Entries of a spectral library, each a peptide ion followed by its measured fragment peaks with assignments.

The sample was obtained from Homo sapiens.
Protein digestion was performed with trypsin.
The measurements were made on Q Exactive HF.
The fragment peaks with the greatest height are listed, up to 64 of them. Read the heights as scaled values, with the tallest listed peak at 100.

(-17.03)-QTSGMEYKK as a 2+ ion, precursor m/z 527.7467
[104.053, 9.2] <Imm-M>
[110.072, 6.8]
[113.071, 5.5]
[129.102, 100.0] <y1-18>
[130.086, 32.6] <y1-17>
[140.070, 26.4]
[147.113, 41.7] <y1>
[183.500, 5.2]
[185.091, 12.1] <a2>
[195.077, 7.1] <b2-18>
[208.605, 9.0]
[257.199, 5.6] <y2-18>
[261.089, 8.5] <int ME>
[264.099, 10.6]
[275.207, 20.1] <y2>
[279.238, 5.6]
[292.165, 23.1] <int YK>
[339.129, 29.2] <b4-18>
[357.139, 40.9] <b4>
[378.190, 6.6] <y6(2+)>
[412.181, 8.6]
[414.270, 8.3]
[421.704, 9.1] <y7(2+)>
[438.271, 25.3] <y3>
[549.305, 9.6] <y4-18>
[567.312, 23.2] <y4>
[646.850, 12.3]
[648.698, 5.7]
[698.352, 12.1] <y5>
[755.383, 20.3] <y6>
[807.392, 8.3]
[842.409, 9.9] <y7>
[1073.228, 5.6]
Match confidence: very strong, 99%

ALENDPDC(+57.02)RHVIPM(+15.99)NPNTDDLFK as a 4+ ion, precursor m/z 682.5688
[102.056, 5.0] <Imm-E>
[110.071, 4.7] <Imm-H>
[117.288, 4.8]
[120.081, 26.1] <Imm-F>
[129.102, 33.2] <y1-18>
[130.087, 15.8] <y1-17>
[147.113, 27.0] <y1>
[157.134, 100.0] <a2>
[167.080, 4.1]
[173.819, 3.7]
[181.097, 4.2]
[183.148, 3.6]
[185.128, 33.4] <b2>
[185.474, 3.9]
[212.102, 17.9] <int NP>
[226.083, 4.2]
[245.097, 24.6] <int PM(+15.99)>
[294.181, 19.9] <y2>
[295.139, 13.3]
[314.117, 4.4]
[331.143, 7.2]
[332.105, 5.3]
[359.138, 47.2] <int PM(+15.99)N>
[360.134, 4.2]
[383.178, 5.4]
[407.266, 12.8] <y3>
[466.231, 7.0] <y8-18(2+)>
[466.722, 14.2] <y8-17(2+)>
[475.233, 28.6] <y8(2+)>
[512.697, 6.2]
[522.290, 12.4] <y4>
[525.201, 5.3]
[531.231, 3.6]
[543.245, 4.6] <b5>
[548.241, 5.4]
[561.774, 5.5]
[562.232, 6.1]
[590.763, 6.2]
[604.759, 20.0] <b10(2+)>
[618.776, 23.8]
[619.265, 4.1]
[640.290, 8.6] <b6>
[645.785, 5.6] <b11-17(2+)>
[654.301, 29.3] <b11(2+)>
[654.794, 22.9]
[710.833, 21.7] <b12(2+)>
[738.372, 31.6] <y6>
[740.812, 4.0]
[765.344, 7.3] <int PDC(+57.02)RHV>
[832.879, 14.1] <b14(2+)>
[852.403, 20.0] <y7>
[878.421, 20.2]
[879.398, 5.6]
[889.889, 5.9] <b15(2+)>
[932.442, 7.8] <y8-17>
[949.452, 19.8] <y8>
[966.488, 4.0]
[1208.533, 6.5] <b10>
[1236.530, 21.7]
[1237.518, 4.6]
[1307.583, 6.5] <b11>
[1420.661, 18.1] <b12>
[1801.685, 3.8]
[1992.969, 4.5]
Match confidence: very strong, 99%

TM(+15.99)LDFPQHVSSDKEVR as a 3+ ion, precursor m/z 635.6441
[110.071, 73.6] <Imm-H>
[120.081, 100.0] <Imm-F>
[129.102, 68.6]
[147.113, 17.8]
[151.062, 23.1]
[157.097, 29.9]
[167.081, 17.3]
[175.118, 24.3] <y1>
[182.737, 13.8]
[185.092, 19.8] <b2-64>
[206.019, 14.5]
[208.302, 17.4]
[208.321, 25.2]
[214.053, 55.5]
[226.119, 18.7] <int PQ>
[233.132, 16.7]
[240.098, 15.3]
[244.165, 14.7]
[249.091, 52.7] <b2>
[249.122, 31.3]
[274.186, 63.1] <y2>
[337.151, 29.6]
[392.149, 14.8]
[531.325, 24.7] <y4>
[584.296, 18.6] <y10-17(2+)>
[641.331, 67.1] <y11(2+)>
[714.866, 57.0] <y12(2+)>
[762.358, 17.6]
[820.411, 82.1] <y7>
[828.927, 21.1] <y14(2+)>
[919.489, 18.8] <y8>
[976.438, 16.5]
[994.464, 25.1]
[1056.543, 23.2] <y9>
Match confidence: very strong, 99%